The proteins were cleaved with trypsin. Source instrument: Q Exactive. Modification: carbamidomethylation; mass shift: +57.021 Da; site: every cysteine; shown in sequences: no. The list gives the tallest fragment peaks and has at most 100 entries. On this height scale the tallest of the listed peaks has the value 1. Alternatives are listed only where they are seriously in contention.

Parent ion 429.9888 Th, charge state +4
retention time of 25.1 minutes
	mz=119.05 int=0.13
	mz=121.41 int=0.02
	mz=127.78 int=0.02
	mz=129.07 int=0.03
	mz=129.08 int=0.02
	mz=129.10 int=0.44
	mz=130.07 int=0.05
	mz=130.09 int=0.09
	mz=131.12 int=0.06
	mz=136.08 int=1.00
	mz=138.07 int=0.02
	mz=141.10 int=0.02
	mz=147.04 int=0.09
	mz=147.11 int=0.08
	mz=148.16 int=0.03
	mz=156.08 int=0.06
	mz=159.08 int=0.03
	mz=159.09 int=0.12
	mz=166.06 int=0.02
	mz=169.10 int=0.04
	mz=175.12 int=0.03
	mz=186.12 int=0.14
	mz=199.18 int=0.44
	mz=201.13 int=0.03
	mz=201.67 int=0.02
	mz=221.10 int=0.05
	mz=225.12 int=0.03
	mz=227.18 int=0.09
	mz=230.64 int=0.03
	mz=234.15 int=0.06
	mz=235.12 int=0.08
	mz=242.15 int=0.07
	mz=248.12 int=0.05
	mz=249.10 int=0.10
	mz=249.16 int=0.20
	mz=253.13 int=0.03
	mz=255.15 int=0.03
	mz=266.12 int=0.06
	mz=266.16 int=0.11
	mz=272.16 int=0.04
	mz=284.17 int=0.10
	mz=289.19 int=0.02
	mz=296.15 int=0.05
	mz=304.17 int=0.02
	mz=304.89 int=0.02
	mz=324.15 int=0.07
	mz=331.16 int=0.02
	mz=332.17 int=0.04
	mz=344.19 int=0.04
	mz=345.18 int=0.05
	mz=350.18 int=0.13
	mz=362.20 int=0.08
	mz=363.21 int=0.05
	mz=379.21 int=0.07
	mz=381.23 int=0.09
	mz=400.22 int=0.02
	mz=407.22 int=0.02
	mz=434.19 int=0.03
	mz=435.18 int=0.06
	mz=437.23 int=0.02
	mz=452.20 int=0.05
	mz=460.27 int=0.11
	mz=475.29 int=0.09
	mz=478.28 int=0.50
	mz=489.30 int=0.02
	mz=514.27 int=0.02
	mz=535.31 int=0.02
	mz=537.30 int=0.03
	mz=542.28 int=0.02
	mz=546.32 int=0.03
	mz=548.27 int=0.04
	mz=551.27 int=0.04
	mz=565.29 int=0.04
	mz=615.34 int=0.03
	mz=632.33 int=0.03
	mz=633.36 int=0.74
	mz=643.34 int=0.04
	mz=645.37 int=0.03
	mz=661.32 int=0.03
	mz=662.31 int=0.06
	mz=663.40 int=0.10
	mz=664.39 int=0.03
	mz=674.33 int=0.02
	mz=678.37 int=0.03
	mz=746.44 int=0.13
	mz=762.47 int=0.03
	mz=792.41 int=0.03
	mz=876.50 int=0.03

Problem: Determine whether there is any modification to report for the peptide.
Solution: No, there is none to report.

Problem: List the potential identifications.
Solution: YLQHWINVGKPPHK
Match confidence: 99%

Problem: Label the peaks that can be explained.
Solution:
129.10	y1-H2O
130.09	y1-NH3
136.08	Y immonium
147.11	y1
159.09	W immonium
249.16	a2
266.16	y2-H2O
284.17	y2
332.17	PPH internal
363.21	y3-H2O
379.21	LQH internal
381.23	y3
437.23	HWI internal
452.20	QHW internal
460.27	y4-H2O
478.28	y4
542.28	b4
551.27	HWIN internal
565.29	LQHW internal
663.40	y6
762.47	y7
876.50	y8
Another precursor seems to contribute: LLSALQSK, 2+, precursor 430.27. Ions: b2 227.18, y2 234.15, y3 362.20, y4 475.29, y5 546.32, y6 633.36, y7 746.44